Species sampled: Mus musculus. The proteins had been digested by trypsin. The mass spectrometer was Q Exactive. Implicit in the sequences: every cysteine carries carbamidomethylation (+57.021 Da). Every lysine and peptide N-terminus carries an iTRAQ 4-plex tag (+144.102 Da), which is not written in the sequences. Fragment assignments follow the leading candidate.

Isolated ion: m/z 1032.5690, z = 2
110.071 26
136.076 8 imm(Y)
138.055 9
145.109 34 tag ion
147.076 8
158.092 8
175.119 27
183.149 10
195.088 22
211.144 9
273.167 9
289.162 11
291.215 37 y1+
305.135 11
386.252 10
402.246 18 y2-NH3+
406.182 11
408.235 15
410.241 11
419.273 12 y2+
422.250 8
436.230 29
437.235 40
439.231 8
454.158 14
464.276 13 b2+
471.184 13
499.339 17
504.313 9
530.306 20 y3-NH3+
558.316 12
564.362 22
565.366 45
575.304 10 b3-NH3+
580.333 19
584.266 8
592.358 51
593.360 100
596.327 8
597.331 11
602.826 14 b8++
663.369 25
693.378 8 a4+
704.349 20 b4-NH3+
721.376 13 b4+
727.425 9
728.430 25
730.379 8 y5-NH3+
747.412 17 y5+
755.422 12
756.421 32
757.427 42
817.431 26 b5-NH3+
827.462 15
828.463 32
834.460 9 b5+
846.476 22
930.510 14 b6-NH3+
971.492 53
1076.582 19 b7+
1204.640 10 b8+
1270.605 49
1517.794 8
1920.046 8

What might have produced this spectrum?
YRQELLEQIAEQQK
Conf.: confident, 99%

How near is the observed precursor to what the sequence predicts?
Calculated m/z 1032.5700 implies an error of -1.0 ppm.

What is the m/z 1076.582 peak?
You are looking at b7+ at m/z 1076.582, which corresponds to the first 7 residues (YRQELLE), charge 1+.

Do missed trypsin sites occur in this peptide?
Count: 1. Location: after R2.

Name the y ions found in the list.
y1, y2 and y5.